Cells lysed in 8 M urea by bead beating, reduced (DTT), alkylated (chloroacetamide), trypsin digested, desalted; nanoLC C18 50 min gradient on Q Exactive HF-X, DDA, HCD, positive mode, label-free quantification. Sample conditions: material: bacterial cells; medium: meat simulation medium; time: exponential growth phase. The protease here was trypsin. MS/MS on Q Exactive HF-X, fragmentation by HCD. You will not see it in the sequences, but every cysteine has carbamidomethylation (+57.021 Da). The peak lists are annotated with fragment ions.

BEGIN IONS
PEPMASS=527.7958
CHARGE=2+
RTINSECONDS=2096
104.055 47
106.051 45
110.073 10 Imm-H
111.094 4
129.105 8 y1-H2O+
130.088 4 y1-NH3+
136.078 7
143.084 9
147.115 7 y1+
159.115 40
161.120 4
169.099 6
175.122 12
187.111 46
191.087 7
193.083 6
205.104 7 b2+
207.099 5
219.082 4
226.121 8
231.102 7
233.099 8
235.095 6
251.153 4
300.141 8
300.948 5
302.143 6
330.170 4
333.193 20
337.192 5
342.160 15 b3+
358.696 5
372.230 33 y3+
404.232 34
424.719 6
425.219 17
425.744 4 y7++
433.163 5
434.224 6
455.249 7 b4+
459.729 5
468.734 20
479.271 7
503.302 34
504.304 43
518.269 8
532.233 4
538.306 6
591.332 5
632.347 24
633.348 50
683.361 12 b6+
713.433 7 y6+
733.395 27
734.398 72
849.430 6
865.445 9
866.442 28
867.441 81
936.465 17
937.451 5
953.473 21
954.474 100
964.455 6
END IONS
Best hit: FGHLIDPQK (confidence 90%)
PTMs: none
Formula: C49H75N13O13
Monoisotopic mass: 1053.5607 Da
Cleavages seen: 5 of 8
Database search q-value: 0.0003
From protein: ATP-dependent helicase (BTBSAS_10292, A0A1D2L254)
Location: 364-372
Protein's organism: Brochothrix thermosphacta
Precursor neutral mass: 1053.577 Da